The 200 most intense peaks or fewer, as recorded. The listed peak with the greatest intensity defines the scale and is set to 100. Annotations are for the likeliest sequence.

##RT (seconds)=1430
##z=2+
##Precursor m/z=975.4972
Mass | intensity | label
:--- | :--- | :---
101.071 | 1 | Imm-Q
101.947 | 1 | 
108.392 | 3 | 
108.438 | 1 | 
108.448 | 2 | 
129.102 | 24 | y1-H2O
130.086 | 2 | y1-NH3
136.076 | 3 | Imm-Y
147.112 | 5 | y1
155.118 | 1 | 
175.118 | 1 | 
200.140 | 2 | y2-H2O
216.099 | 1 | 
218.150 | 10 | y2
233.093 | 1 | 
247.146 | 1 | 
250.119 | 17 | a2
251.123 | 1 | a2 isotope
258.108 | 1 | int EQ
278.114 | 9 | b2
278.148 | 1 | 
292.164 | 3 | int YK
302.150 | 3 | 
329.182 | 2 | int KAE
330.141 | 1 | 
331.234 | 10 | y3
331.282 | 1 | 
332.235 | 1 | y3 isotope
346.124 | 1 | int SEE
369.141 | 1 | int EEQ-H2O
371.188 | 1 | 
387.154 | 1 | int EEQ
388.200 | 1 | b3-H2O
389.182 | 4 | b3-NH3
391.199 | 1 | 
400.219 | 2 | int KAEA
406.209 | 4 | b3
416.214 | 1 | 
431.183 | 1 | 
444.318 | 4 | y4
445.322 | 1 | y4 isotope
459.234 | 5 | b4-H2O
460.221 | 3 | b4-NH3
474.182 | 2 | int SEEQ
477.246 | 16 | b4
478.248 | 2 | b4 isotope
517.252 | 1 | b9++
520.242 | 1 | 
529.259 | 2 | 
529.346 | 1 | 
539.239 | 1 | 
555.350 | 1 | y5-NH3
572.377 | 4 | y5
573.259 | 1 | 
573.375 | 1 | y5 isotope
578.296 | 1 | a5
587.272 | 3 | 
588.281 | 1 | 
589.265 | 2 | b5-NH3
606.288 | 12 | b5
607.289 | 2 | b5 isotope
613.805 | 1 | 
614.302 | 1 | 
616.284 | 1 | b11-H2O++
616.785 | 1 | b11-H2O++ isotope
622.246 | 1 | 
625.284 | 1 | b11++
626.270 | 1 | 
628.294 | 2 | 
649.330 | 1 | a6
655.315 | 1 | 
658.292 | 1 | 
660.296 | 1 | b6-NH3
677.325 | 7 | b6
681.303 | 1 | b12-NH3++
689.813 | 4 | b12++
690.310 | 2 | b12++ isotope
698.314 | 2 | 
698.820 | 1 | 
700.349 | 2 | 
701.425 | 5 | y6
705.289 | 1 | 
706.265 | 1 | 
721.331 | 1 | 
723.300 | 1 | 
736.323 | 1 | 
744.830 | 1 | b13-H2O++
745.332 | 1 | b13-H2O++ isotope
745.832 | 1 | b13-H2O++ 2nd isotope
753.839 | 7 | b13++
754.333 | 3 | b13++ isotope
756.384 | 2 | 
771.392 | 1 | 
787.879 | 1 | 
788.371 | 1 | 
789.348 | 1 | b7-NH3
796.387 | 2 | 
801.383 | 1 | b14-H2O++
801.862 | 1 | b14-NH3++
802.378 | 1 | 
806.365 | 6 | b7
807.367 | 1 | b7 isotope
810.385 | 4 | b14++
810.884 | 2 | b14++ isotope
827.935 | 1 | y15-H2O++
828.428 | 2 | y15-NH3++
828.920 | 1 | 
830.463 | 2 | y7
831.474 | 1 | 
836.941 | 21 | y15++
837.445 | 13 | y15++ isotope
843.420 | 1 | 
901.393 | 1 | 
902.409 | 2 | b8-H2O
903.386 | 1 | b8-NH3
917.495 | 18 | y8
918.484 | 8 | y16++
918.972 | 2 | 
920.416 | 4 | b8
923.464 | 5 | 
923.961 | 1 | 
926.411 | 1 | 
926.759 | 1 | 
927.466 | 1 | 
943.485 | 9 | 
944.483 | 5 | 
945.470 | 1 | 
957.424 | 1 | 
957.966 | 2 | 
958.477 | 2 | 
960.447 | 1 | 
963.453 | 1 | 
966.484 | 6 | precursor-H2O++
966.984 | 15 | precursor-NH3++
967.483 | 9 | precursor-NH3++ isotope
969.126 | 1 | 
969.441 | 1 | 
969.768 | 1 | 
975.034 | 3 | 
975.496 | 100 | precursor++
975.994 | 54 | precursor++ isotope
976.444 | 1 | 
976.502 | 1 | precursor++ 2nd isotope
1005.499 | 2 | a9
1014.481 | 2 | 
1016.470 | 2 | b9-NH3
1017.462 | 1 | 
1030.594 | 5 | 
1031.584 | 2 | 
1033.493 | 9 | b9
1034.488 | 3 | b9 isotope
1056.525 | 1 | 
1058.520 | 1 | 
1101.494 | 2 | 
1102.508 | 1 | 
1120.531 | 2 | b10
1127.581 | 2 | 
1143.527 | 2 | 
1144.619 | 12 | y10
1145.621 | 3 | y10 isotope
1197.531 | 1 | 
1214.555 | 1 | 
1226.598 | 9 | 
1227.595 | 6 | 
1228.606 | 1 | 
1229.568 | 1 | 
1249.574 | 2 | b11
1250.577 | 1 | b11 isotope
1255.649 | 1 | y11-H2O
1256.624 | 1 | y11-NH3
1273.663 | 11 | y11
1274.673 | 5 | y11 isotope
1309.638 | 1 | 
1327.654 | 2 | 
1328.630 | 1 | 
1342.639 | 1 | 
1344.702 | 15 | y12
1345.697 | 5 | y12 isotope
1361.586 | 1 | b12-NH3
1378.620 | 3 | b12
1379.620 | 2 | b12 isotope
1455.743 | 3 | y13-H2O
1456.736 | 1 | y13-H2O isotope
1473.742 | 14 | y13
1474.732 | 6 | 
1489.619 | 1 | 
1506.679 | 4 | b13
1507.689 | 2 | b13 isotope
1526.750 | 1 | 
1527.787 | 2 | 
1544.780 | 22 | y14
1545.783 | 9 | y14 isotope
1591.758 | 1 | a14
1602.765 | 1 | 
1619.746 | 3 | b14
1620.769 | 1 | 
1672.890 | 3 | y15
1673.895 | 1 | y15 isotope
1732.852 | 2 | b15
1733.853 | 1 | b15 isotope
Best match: NYKAEAENISEEQIIAK
Match probability: 99%
Calculated monoisotopic mass: 1948.9742 Da; Mass error: +2.9 ppm; Cleavages seen: 16 of 16; Source protein: ATPase associated with various cellular activities AAA_3 (Celly_0467, F0R9I0); Organism: Cellulophaga lytica; Neutral mass: 1948.980 Da

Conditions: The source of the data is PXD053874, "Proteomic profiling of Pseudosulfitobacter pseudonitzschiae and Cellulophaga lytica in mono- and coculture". Organisms in this study: Cellulophaga lytica and Pseudosulfitobacter pseudonitzschiae. Experimental condition: material: cells from agar colonies; medium: RMAR agar (1.2% agar). The peptides result from digestion with trypsin. Note that the data were acquired on Orbitrap Exploris 480 with HCD fragmentation.